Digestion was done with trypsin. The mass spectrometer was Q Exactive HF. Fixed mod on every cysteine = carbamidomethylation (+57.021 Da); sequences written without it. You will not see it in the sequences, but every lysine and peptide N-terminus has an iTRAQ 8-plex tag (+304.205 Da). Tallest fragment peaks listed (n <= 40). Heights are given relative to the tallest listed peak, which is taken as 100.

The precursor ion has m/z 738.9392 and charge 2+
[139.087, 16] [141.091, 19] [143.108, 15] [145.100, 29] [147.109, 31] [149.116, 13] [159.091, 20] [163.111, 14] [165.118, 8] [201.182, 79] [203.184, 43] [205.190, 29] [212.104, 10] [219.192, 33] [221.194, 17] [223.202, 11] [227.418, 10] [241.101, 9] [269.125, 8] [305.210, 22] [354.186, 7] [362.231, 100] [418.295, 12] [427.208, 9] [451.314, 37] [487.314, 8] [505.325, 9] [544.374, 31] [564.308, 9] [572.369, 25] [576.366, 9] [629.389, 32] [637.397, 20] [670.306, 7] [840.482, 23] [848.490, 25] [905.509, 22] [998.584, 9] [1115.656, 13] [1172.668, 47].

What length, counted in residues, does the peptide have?
8 residues.

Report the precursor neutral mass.
First m/z − 1.00728, then × 2: 1475.864 Da.

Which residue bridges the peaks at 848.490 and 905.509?
They sit 57.019 apart, and that matches glycine (G) (residue mass 57.021).

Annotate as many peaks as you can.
{"159.091": "Imm-W", "269.125": "internal-GPN", "305.210": "whole tag", "362.231": "b1", "451.314": "y1", "544.374": "a3", "572.369": "b3", "629.389": "b4", "637.397": "y2", "840.482": "b6", "848.490": "y4", "905.509": "y5", "1115.656": "y7"}

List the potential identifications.
GPLGPNWK
ID confidence: very high

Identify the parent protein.
Phosphatidylinositol transfer protein beta isoform (PITPNB, A0A8C2R903), residues 171 to 178; the same sequence is also encoded elsewhere (other genes: 1).

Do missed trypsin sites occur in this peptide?
None were missed.

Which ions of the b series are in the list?
b1, b3, b4 and b6.